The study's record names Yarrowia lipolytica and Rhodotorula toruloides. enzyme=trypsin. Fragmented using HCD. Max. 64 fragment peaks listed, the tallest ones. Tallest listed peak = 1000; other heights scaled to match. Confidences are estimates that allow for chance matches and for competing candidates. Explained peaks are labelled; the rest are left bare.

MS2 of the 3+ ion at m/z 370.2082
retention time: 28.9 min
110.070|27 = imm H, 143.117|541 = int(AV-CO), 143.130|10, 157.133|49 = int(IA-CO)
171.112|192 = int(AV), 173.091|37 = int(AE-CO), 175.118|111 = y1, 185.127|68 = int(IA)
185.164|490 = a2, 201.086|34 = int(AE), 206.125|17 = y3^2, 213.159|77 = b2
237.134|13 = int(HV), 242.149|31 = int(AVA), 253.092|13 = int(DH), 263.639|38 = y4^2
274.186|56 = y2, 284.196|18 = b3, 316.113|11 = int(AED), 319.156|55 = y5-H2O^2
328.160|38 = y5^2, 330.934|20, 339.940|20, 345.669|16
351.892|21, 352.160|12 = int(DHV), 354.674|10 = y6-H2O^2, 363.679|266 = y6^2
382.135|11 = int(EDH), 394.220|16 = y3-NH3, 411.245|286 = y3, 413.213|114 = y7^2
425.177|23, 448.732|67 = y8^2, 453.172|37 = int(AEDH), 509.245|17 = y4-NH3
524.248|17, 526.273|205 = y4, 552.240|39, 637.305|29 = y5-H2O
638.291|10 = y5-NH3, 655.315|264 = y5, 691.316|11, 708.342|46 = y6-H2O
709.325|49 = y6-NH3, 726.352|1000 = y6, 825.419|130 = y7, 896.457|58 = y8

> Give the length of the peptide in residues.
Its length is 10 residues.

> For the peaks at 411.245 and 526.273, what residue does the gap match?
Difference 115.028, in line with aspartate (D) (residue mass 115.027).

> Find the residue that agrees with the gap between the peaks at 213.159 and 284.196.
It works out to 71.037, which fits alanine (A) (residue mass 71.037).

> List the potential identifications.
VIAVAEDHVR
Probability correct: 0.99

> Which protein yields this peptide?
Pantoate--beta-alanine ligase (RHTO0S_17e02872g, A0A061BKE1, Rhodotorula toruloides), residues 259 to 268; the same sequence is also encoded elsewhere (other genes: 1).

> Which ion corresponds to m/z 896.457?
That peak, m/z 896.457, is y8: the last 8 residues (AVAEDHVR), charge 1+.

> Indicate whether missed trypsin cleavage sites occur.
There are none.